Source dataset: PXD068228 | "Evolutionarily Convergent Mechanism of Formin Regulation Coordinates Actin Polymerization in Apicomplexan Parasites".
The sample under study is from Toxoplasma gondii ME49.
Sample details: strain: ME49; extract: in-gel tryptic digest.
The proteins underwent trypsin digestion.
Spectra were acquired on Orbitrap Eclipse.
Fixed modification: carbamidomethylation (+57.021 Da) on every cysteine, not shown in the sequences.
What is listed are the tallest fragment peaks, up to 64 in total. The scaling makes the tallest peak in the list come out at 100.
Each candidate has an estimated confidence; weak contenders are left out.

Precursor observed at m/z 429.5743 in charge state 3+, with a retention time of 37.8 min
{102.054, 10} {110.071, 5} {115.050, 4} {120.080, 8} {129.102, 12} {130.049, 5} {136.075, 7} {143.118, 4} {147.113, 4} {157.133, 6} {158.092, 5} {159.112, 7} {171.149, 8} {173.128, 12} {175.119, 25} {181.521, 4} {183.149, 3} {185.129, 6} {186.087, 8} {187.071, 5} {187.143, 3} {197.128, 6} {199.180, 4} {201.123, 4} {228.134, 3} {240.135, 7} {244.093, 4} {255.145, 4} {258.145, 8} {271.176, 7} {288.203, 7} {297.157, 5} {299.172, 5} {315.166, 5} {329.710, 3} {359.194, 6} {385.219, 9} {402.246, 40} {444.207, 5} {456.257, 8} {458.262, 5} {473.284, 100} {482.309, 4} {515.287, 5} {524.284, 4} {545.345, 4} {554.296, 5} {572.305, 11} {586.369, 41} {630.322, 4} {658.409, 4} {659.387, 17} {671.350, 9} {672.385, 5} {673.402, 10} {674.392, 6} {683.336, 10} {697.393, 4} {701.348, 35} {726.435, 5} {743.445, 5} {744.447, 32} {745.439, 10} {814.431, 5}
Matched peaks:
175.12	y1
288.20	y2
402.25	y3
473.28	y4
586.37	y5
258.15	b2
359.19	b3
458.26	b4
515.29	b5
572.31	b6
701.35	b7
814.43	b8
158.09	y1-NH3
271.18	y2-NH3
385.22	y3-NH3
456.26	y4-NH3
240.14	b2-H2O
554.30	b6-H2O
683.34	b7-H2O
115.05	int GG
157.13	int LA-CO
173.13	int TV-CO
185.13	int LA
186.09	int AN
187.07	int GE
201.12	int TV
228.13	int NL
244.09	int GGE
299.17	int LAN
315.17	int TVGG
102.05	immonium E
Ranked matches:
1. KETVGGELANLR [0.99]
Modified residues: none | Formula: C54H95N17O19 | Monoisotopic mass: 1285.6990 Da | Error: +1.6 ppm | Bonds covered: 10 of 11 | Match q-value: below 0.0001 | From protein: WD domain, G-beta repeat-containing protein (TGME49_218420, S8G8T4) | Observed mass: 1285.701 Da